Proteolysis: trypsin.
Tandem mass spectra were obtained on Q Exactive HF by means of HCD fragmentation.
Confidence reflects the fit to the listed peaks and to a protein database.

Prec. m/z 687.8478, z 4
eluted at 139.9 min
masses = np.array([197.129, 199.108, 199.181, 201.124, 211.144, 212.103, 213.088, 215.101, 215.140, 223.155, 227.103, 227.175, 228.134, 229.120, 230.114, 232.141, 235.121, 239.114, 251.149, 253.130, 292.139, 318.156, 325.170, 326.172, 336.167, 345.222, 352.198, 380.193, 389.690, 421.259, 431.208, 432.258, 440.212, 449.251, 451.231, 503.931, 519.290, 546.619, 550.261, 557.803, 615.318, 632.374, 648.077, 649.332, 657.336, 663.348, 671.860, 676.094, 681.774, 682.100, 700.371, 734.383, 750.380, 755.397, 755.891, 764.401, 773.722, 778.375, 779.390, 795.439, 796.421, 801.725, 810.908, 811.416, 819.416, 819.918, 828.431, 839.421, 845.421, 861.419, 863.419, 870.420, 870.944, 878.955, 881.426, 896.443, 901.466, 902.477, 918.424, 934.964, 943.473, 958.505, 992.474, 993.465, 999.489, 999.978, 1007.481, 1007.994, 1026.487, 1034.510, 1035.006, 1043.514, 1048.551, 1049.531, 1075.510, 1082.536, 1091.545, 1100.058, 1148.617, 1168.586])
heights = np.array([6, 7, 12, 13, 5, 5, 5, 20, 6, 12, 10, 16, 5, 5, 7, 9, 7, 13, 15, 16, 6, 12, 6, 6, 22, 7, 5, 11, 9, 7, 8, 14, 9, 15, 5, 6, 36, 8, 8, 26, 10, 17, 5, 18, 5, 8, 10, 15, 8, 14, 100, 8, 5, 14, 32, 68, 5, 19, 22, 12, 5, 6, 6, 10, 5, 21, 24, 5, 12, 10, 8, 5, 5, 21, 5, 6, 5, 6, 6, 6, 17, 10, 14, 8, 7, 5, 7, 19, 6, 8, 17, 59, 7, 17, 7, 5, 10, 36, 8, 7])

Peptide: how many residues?
24 residues in total.

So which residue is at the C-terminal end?
That is arginine (R).

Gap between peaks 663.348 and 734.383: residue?
The residue matching the gap of 71.035 is alanine (A), residue mass 71.037.

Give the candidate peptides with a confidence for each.
DVPTHLAEETQQGLDRYYLSSIGR
Assignment confidence: near certain, 99%

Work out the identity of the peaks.
232.141	y2+
345.222	y3+
432.258	y4+
519.290	y5+
632.374	y6+
795.439	y7+
958.505	y8+
557.803	y9++
615.318	y10++
671.860	y11++
700.371	y12++
764.401	y13++
828.431	y14++
878.955	y15++
943.473	y16++
1007.994	y17++
1043.514	y18++
1100.058	y19++
1168.586	y20++
779.390	y20+++
845.421	y22+++
215.101	b2+
550.261	b5+
663.348	b6+
734.383	b7+
863.419	b8+
992.474	b9+
755.397	y13-H2O++
755.891	y13-NH3++
819.416	y14-H2O++
819.918	y14-NH3++
934.964	y16-NH3++
999.489	y17-NH3++
1034.510	y18-H2O++
1035.006	y18-NH3++
1091.545	y19-NH3++
1075.510	b10-H2O+
197.129	internal VP
199.108	internal PT
201.124	internal LS
212.103	internal TQ-H2O
223.155	internal HL-CO
229.120	internal LD
230.114	internal TQ
239.114	internal TH
251.149	internal HL
318.156	internal PTH-H2O
336.167	internal PTH
352.198	internal THL
449.251	internal PTHL
451.231	internal HLAE
649.332	internal PTHLAE

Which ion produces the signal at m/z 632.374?
Identity of m/z 632.374: y6+ - the last 6 residues (LSSIGR), charge 1+.

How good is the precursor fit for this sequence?
Expected m/z 687.8451; deviation +3.9 ppm.

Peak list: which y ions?
y2, y3, y4, y5, y6, y7, y8, y9, y10, y11, y12, y13, y14, y15, y16, y17, y18, y19, y20 and y22.

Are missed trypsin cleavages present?
Yes, 1; the enzyme did not cut after R16.